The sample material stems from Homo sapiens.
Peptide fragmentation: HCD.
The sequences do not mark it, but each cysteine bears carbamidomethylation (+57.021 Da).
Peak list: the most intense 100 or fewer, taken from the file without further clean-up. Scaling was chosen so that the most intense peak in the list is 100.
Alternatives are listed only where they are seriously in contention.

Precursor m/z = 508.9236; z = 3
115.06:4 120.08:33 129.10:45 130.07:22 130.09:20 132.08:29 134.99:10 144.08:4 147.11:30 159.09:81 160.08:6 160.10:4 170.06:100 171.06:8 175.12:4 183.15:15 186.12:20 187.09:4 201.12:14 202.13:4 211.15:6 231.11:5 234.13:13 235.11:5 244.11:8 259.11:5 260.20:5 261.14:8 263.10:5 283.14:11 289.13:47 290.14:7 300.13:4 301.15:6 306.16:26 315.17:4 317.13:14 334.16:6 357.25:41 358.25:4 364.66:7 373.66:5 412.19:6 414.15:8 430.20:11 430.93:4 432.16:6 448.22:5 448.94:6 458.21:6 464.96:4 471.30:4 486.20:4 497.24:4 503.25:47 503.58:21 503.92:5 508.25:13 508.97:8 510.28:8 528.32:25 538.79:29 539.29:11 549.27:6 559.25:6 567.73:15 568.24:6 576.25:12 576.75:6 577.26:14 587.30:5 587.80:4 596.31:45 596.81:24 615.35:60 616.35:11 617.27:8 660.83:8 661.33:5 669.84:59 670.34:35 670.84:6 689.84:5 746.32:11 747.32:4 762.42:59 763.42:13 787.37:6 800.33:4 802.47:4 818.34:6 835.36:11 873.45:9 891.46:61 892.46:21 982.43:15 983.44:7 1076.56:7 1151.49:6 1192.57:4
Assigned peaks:
- y1 +K, 147.11
- y2 +I, 260.20
- y3 +P, 357.25
- y4 +N, 471.30
- y5 +G, 528.32
- y6 +S, 615.35
- y7 +F, 762.42
- y8 +E, 891.46
- y10++ +GK, 538.79
- y11++ +D, 596.31
- y12++ +F, 669.84
- b2 +WF, 334.16
- y1-H2O, 129.10
- y1-NH3, 130.09
- y8-H2O, 873.45
- y11-H2O++, 587.30
- y12-H2O++, 660.83
- b5-NH3, 617.27
- b6-NH3, 746.32
- b6-NH3++, 373.66
- b10-NH3, 1151.49
- b10-NH3++, 576.25
- a2, 306.16
- precursor-NH3+++, 503.25
- internal PI-CO, 183.15
- internal GK, 186.12
- internal PI, 211.15
- internal FS, 235.11
- internal SGN, 259.11
- internal FD, 263.10
- internal DGK, 301.15
- internal GKE, 315.17
- internal DGKE, 430.20
- internal FDGK, 448.22
- Imm-F, 120.08
- Imm-W, 159.09
- Imm-W isotope, 160.10
- y3 isotope, 358.25
- precursor-NH3+++ isotope, 503.58
- precursor-NH3+++ 2nd isotope, 503.92
- y10++ isotope, 539.29
- b10-NH3++ isotope, 576.75
- y11-H2O++ isotope, 587.80
- y11++ isotope, 596.81
- y6 isotope, 616.35
- y12-H2O++ isotope, 661.33
- y12++ isotope, 670.34
- y12++ 2nd isotope, 670.84
- b6-NH3 isotope, 747.32
- y7 isotope, 763.42
- y8 isotope, 892.46
Hits: {"WFDGKEFSGNPIK": "very strong, 99%"}
Modifications: none
Elemental formula: C72H101N17O20
Calculated mass: 1523.7409 Da
Source protein: RNA-binding protein FUS (FUS, P35637)
Protein positions: 353-365
Protein's organism: Homo sapiens
Residues the ladder does not order: G4-K5